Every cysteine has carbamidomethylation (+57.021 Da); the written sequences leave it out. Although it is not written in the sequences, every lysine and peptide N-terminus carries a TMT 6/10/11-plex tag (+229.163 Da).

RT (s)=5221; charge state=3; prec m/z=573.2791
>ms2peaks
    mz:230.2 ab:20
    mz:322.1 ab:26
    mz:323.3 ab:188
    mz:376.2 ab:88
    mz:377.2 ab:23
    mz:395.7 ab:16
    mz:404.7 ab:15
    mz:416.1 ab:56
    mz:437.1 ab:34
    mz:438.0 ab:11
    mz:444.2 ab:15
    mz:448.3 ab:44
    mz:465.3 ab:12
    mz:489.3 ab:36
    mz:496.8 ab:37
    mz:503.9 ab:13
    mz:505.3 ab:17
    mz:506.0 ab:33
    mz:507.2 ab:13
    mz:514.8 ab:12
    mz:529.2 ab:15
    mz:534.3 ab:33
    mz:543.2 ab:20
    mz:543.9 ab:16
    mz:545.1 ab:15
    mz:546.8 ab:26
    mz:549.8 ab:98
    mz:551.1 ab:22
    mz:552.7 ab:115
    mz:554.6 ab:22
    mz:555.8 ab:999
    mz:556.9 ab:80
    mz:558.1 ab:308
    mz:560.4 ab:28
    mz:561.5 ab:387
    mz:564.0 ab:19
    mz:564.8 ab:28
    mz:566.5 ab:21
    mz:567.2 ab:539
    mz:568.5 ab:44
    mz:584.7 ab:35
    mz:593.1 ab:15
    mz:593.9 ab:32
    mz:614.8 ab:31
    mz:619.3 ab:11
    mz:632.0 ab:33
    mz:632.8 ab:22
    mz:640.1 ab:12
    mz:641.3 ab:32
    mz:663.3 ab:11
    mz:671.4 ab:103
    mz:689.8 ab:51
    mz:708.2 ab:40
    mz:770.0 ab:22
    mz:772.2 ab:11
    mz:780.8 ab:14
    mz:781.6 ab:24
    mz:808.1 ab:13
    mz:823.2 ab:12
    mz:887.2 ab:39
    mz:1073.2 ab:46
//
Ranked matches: {"TFDTNSDGTIDFR": "90%"}
Modified residues: only the fixed ones | Bond coverage: 6 of 12 | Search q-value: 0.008 | Precursor neutral mass: 1716.815 Da
Marked peaks: 322.1: y2, 437.1: y3, 438.0: y3 13C, 448.3: b6++, 496.8: b7-H2O++, 506.0: b7++, 534.3: b8++, 567.2: precursor-H2O+++, 584.7: b9++, 641.3: b10++, 708.2: y6

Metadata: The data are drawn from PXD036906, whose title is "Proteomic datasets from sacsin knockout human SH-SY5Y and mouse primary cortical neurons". Taxonomy: Mus musculus. Protein digestion was performed with trypsin. Fragmentation was carried out by CID. Fragments were measured at unit resolution, so match them within 0.5 m/z.